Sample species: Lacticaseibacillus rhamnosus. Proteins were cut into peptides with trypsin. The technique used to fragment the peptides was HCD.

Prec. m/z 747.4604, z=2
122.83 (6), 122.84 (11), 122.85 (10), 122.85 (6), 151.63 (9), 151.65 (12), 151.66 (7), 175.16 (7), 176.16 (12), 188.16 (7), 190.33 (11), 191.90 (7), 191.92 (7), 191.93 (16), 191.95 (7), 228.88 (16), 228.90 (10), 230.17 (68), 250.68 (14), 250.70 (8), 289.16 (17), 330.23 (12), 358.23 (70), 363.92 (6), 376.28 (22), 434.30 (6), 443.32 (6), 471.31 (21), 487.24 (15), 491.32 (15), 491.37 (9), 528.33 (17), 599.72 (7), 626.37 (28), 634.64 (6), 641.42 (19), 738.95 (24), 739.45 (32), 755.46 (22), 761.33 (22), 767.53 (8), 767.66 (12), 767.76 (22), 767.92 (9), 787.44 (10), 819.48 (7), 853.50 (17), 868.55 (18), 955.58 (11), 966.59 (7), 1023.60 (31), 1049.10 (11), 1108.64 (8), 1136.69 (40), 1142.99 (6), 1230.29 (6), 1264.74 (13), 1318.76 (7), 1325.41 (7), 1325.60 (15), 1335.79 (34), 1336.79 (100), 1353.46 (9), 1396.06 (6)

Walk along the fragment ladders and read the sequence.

Given a precursor m/z of 747.4604 and a charge of 2+, the neutral mass equals 1492.906 Da.

Stepping through the y ions from the C-terminus, beginning from water plus a proton (19.018):
y1 376.28: +357.26 = K(+229.16)
y3 626.37: +250.09 = possibly C + F, or S + Y
y4 739.45: +113.08 = L/I
y5 853.50: +114.05 = N
y6 966.59: +113.09 = L/I
y7 1023.60: +57.01 = G
y8 1136.69: +113.09 = L/I
How far from the last y ion to MH+? 357.22 = Q with the terminal +229.16

b series, N-terminal residue first, counted from a proton (1.007):
b1 358.23: +357.22 = Q with the terminal +229.16
b2 471.31: +113.08 = L/I
b3 528.33: +57.02 = G
b4 641.42: +113.09 = L/I
b5 755.46: +114.04 = N
b6 868.55: +113.09 = L/I
b7 955.58: +87.03 = S
From the end of the b ladder to the whole peptide (MH+, less water): 520.32 = possibly K(+229.16) + Y

Given the precursor mass, the b ion at 955.58 and the y ion at 376.28 break bonds that are 163.06 apart: Y

The peptide comes out as (+229.16)-QLGLNISYK(+229.16), calculated mass 1492.902 Da. These steps cannot tell L from I.

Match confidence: 99%
Assigned peaks:
m/z 230.17: tag ion
m/z 330.23: a_1
m/z 358.23: b_1
m/z 376.28: y_1
m/z 443.32: a_2
m/z 471.31: b_2
m/z 528.33: b_3
m/z 626.37: y_3
m/z 641.42: b_4
m/z 738.95: precursor-NH3^2
m/z 739.45: y_4
m/z 755.46: b_5
m/z 853.50: y_5
m/z 868.55: b_6
m/z 955.58: b_7
m/z 966.59: y_6
m/z 1023.60: y_7
m/z 1136.69: y_8